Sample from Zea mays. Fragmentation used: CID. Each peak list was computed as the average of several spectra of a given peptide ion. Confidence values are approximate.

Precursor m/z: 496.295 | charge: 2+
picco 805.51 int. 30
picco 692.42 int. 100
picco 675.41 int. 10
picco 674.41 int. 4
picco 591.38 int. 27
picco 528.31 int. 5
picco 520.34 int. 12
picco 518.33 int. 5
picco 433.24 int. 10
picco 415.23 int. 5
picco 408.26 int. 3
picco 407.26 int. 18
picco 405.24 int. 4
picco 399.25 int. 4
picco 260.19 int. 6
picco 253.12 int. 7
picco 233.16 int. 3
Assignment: DAITAIFLK (confidence 0.99)
Modifications: none; Monoisotopic mass: 990.5750 Da; Bonds covered: 6 of 8; Order not shown by the fragments: D1-A2, L8-K9
Identified fragments:
- 260.19: y2
- 399.25: int(ITAI)
- 407.26: y3
- 408.26: y3 13C
- 433.24: int(TAIF)
- 520.34: y4
- 591.38: y5
- 674.41: y6-H2O
- 692.42: y6
- 805.51: y7